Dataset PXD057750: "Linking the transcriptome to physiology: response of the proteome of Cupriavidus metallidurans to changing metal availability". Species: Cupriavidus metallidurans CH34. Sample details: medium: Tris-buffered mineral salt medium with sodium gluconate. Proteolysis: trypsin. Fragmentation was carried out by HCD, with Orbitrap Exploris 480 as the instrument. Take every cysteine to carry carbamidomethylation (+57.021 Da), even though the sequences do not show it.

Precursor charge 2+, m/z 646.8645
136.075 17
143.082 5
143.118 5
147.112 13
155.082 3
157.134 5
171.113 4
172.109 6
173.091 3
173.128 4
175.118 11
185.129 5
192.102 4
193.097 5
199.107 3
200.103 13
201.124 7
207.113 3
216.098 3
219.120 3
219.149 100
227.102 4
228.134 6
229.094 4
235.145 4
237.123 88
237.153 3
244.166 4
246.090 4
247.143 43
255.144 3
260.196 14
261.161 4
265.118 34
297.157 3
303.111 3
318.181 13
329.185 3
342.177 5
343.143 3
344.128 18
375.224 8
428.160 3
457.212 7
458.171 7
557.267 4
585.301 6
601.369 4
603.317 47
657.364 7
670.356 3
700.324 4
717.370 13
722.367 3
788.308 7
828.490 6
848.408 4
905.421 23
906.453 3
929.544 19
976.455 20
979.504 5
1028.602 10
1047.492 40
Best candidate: TYVTNLNNLIK, probability 99%
PTMs: none
Chemical formula: C58H97N15O18
Calculated monoisotopic mass: 1291.7136 Da
Mass error: +0.7 ppm
Cleavages seen: 6 of 10
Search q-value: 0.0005
Precursor neutral mass: 1291.714 Da
Cleavage: one end was not made by the enzyme
Stretches of unproven order: T1-Y2, N5-L6, N7-L9
Labelled peaks: 147.11 is y1 +K; 260.20 is y2 +I; 601.37 is y5 +NNL; 828.49 is y7 +NL; 929.54 is y8 +T; 1028.60 is y9 +V; 265.12 is b2 +TY; 237.12 is a2; 342.18 is internal-NLN; 136.08 is immonium Y